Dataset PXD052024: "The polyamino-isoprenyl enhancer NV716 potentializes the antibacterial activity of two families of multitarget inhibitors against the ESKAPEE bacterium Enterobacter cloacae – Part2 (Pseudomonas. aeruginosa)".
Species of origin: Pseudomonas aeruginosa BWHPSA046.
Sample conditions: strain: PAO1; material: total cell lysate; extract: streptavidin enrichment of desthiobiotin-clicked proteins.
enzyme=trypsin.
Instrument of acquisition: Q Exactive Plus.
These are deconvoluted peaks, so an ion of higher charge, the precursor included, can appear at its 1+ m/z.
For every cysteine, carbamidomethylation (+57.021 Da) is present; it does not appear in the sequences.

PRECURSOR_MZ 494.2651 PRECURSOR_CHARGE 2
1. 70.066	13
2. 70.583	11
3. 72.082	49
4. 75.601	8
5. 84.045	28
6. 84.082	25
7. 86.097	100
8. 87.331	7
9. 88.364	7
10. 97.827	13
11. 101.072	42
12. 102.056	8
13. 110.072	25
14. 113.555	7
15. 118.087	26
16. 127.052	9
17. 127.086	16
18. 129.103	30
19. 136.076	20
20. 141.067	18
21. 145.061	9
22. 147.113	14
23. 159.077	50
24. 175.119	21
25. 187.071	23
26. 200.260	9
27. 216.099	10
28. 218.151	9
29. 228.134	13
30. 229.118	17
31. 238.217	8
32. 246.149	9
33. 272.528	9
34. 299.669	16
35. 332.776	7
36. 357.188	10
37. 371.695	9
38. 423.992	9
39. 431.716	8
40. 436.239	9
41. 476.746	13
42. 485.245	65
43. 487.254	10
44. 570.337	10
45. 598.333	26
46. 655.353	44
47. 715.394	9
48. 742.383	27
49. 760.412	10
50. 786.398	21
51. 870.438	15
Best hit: RAEQLGSQV
Estimated probability: 0.99
Modified residues: none
Elemental formula: C40H70N14O15
Monoisotopic mass: 986.5145 Da
Precursor error: +1.2 ppm
Backbone bonds with an ion: 6 of 8
Observed mass: 986.516 Da
Stretches of unproven order: R1-E3
Identified fragments: {"72.082": "imm. V", "84.045": "imm. E-18", "86.097": "imm. L/I", "101.072": "imm. Q", "102.056": "imm. E", "118.087": "y1", "127.052": "int GS-18", "145.061": "int GS", "216.099": "int SQ", "228.134": "y2-18", "229.118": "y2-17", "246.149": "y2", "299.669": "b5^2", "357.188": "b3", "371.695": "b7^2", "485.245": "b4", "570.337": "a5", "598.333": "b5", "655.353": "b6", "742.383": "b7", "870.438": "b8"}